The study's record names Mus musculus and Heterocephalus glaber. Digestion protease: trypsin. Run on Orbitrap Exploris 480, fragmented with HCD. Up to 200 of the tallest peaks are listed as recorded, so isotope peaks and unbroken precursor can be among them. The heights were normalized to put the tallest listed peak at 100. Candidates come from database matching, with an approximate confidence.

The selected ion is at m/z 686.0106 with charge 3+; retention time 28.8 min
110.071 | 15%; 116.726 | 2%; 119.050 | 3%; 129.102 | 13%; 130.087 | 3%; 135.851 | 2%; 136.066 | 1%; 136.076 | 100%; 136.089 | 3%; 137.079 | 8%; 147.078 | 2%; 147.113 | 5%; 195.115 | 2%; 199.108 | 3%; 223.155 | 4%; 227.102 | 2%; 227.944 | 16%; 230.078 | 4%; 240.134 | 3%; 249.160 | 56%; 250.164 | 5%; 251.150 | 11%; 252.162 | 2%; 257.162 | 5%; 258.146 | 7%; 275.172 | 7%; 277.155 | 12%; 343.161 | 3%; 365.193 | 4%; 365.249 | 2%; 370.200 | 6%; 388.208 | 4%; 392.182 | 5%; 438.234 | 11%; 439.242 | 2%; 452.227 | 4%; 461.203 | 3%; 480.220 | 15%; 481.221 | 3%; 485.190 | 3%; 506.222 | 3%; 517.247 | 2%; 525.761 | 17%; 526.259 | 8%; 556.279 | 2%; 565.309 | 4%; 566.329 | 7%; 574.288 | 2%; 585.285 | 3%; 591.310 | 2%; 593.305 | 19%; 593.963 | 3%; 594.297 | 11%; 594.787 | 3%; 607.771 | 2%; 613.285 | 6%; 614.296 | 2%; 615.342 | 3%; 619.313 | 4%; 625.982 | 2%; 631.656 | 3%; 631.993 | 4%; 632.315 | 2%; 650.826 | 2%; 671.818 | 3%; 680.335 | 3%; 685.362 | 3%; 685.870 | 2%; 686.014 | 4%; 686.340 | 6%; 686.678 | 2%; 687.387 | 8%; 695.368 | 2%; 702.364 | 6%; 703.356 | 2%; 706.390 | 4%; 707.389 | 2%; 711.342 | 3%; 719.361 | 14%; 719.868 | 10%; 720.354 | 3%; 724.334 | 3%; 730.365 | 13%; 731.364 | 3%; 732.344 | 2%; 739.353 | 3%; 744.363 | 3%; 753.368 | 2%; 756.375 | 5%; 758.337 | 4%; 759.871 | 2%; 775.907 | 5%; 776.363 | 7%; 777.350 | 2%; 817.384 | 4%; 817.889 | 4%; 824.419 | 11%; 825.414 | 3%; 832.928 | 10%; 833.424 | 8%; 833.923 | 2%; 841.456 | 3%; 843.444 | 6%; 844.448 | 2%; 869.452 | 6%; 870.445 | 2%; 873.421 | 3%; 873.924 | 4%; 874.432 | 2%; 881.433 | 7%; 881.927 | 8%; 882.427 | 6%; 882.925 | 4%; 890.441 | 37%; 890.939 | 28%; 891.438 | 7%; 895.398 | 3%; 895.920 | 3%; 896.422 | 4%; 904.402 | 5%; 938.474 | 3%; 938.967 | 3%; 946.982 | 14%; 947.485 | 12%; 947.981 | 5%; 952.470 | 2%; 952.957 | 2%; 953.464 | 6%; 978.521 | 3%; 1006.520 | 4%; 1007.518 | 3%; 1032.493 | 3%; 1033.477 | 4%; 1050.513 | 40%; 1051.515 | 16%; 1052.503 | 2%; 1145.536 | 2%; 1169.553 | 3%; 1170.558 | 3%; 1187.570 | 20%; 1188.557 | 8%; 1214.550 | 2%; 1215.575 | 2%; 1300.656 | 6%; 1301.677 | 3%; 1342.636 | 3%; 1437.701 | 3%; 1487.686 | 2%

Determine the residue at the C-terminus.
Lysine, written K.

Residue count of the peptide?
16 amino acid residues.

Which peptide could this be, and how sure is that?
YLDNIHLHPEEEKYQK (confidence 0.99)

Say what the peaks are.
147.113 → y1+
275.172 → y2+
438.234 → y3+
566.329 → y4+
695.368 → y5+
824.419 → y6+
953.464 → y7+
1050.513 → y8+
525.761 → y8++
1187.570 → y9+
594.297 → y9++
1300.656 → y10+
650.826 → y10++
1437.701 → y11+
719.361 → y11++
775.907 → y12++
832.928 → y13++
890.441 → y14++
593.963 → y14+++
946.982 → y15++
631.656 → y15+++
277.155 → b2+
392.182 → b3+
506.222 → b4+
619.313 → b5+
756.375 → b6+
869.452 → b7+
1006.520 → b8+
129.102 → y1-H2O+
130.087 → y1-NH3+
257.162 → y2-H2O+
258.146 → y2-NH3+
1032.493 → y8-H2O+
1033.477 → y8-NH3+
517.247 → y8-NH3++
1169.553 → y9-H2O+
585.285 → y9-H2O++
881.433 → y14-H2O++
881.927 → y14-NH3++
938.474 → y15-NH3++
739.353 → b6-NH3+
1215.575 → b10-NH3+
249.160 → a2+
841.456 → a7+
978.521 → a8+
680.335 → p-NH3+++
686.014 → p+++
199.108 → internal-PE-CO
223.155 → internal-IH-CO
227.102 → internal-PE
230.078 → internal-DN
251.150 → internal-IH
343.161 → internal-LDN
365.193 → internal-NIH
388.208 → internal-HLH
480.220 → internal-DNIH
485.190 → internal-PEEE
613.285 → internal-PEEEK
110.071 → H immonium
136.076 → Y immonium
137.079 → Y immonium 13C
250.164 → a2+ 13C
439.242 → y3+ 13C
481.221 → internal-DNIH 13C
526.259 → y8++ 13C
631.993 → y15+++ 13C
719.868 → y11++ 13C
833.424 → y13++ 13C
833.923 → y13++ 13C2
882.427 → y14-NH3++ 13C
882.925 → y14-NH3++ 13C2
890.939 → y14++ 13C
891.438 → y14++ 13C2
947.485 → y15++ 13C
947.981 → y15++ 13C2
1007.518 → b8+ 13C
1051.515 → y8+ 13C
1170.558 → y9-H2O+ 13C